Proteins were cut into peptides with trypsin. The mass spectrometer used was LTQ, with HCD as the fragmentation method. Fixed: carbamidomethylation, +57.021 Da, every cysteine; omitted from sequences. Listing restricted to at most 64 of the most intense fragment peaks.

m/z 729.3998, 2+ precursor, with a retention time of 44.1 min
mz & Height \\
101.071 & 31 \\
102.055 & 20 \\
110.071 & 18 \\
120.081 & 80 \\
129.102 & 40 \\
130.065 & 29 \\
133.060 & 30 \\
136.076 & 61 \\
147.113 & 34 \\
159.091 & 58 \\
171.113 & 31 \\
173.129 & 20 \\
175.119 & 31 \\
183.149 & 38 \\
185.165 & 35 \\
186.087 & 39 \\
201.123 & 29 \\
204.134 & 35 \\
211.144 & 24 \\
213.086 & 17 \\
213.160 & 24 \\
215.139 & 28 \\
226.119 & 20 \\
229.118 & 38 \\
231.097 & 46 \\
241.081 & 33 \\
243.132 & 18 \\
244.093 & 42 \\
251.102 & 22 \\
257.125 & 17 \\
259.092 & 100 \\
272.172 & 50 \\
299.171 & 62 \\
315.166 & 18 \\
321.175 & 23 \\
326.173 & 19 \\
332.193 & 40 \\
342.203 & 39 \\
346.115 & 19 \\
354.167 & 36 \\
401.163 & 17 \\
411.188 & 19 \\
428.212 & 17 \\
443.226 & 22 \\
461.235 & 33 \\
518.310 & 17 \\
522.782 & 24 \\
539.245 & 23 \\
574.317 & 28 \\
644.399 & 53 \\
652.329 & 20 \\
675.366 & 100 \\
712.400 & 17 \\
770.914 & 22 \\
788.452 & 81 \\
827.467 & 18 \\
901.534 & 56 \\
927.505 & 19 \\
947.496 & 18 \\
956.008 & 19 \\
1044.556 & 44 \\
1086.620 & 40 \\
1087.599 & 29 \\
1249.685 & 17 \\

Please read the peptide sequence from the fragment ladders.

The precursor has m/z 729.3998 and charge 2+, which gives a neutral mass of 1456.785 Da.

y ions in order from the C-terminus, measured from water plus a proton (19.018):
y1 147.113: +128.095 = K
y2 204.134: +57.021 = G
y3 332.193: +128.059 = Q
y4 461.235: +129.042 = E
y5 574.317: +113.082 = L/I
y6 675.366: +101.049 = T
y7 788.452: +113.086 = L/I
y8 901.534: +113.082 = L/I
y10 1086.620: +185.086 = a gap consistent with A + N, or G + Q
From the last y ion to the whole peptide (MH+): 371.17 = a stretch that the mass alone does not identify

That gives <gap 371.17><gap 185.086>LLTLEQGK; these steps do not settle the rest. Each L may be isoleucine.

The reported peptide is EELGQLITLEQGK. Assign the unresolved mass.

371.17 Da is EEL, whose residues add up to 371.169.
185.086 Da is GQ, whose residues add up to 185.080.
Calculated mass 1456.777 Da; observed 1456.785 Da.

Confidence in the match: high, 99%
Fragment assignments:
  147.113 y1
  204.134 y2
  332.193 y3
  461.235 y4
  574.317 y5
  675.366 y6
  788.452 y7
  901.534 y8
  1086.620 y10
  259.092 b2
  129.102 y1-H2O
  315.166 y3-NH3
  443.226 y4-H2O
  241.081 b2-H2O
  354.167 b3-H2O
  411.188 b4-H2O
  539.245 b5-H2O
  652.329 b6-H2O
  102.055 a1
  231.097 a2
  299.171 int LGQ
  428.212 int ELGQ
  101.071 imm. Q